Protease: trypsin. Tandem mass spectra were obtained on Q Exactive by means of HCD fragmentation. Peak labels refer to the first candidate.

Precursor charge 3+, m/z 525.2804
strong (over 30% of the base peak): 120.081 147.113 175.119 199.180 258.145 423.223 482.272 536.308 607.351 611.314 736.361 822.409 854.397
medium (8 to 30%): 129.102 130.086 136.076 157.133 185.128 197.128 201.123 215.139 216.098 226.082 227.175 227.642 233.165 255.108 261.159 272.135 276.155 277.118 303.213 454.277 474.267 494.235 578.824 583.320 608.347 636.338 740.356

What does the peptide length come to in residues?
13 amino acid residues.

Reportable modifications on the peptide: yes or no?
No modifications to list.

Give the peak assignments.
147.113: y_1 +K
276.155: y_2 +E
423.223: y_3 +F
536.308: y_4 +L
272.135: b_2 +DR
482.272: b_4 +PI
611.314: b_5 +E
740.356: b_6 +E
854.397: b_7 +N
129.102: y_1-H2O
130.086: y_1-NH3
258.145: y_2-H2O
255.108: b_2-NH3
454.277: a_4
583.320: a_5
157.133: LA-CO internal
185.128: LA internal
233.165: LF-CO internal
261.159: LF internal
277.118: FE internal
120.081: imm. F

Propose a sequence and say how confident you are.
DRPIEENLALFEK
Est. probability: 0.99

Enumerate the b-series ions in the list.
b2, b4, b5, b6 and b7.

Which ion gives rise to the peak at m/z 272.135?
The annotation at m/z 272.135 is b_2, which stands for the first 2 residues (DR), charge 1+.

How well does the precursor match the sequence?
Calculated m/z 525.2789 implies an error of +2.9 ppm.